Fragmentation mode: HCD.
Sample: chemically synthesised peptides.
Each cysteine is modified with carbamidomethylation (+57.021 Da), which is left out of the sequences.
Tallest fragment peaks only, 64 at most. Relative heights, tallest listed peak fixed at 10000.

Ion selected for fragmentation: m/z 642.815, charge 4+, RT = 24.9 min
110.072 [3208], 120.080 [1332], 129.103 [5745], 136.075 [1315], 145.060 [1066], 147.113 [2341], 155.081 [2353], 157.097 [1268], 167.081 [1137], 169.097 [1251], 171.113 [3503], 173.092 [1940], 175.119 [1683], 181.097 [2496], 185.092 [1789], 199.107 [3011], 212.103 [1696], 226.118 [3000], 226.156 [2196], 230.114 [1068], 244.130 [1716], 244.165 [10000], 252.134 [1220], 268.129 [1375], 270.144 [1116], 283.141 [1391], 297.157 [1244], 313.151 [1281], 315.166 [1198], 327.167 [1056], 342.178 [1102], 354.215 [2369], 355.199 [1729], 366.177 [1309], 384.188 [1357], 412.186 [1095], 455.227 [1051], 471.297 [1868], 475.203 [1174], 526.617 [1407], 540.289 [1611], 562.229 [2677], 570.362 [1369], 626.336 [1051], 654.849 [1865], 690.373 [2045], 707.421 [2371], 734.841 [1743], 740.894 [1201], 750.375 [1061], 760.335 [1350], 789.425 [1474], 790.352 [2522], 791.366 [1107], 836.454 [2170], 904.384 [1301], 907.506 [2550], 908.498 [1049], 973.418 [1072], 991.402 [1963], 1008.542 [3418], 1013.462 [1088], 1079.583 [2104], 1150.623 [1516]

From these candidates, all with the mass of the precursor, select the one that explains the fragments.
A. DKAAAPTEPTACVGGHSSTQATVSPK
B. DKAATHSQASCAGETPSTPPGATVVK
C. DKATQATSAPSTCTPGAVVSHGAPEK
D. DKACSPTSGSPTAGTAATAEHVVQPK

Option: D; peptide: DKACSPTSGSPTAGTAATAEHVVQPK.

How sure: 0.99
Assigned peaks: 147.113: y1+; 244.165: y2+; 471.297: y4+; 570.362: y5+; 707.421: y6+; 354.215: y6++; 836.454: y7+; 907.506: y8+; 1008.542: y9+; 1079.583: y10+; 540.289: y10++; 1150.623: y11+; 626.336: y12++; 654.849: y13++; 690.373: y14++; 740.894: y15++; 789.425: y16++; 526.617: y16+++; 244.130: b2+; 315.166: b3+; 475.203: b4+; 562.229: b5+; 760.335: b7+; 904.384: b9+; 991.402: b10+; 129.103: y1-H2O+; 226.156: y2-H2O+; 355.199: y3-NH3+; 226.118: b2-H2O+; 297.157: b3-H2O+; 973.418: b10-H2O+; 145.060: int SG; 155.081: int TA-H2O; 157.097: int SP-CO; 167.081: int SP-H2O; 171.113: int PT-CO; 173.092: int TA; 181.097: int PT-H2O; 185.092: int SP; 199.107: int PT; 212.103: int TAG-H2O; 230.114: int TAG; 252.134: int PTA-H2O; 270.144: int PTA; 327.167: int PTAG; 366.177: int EHV; 110.072: imm. H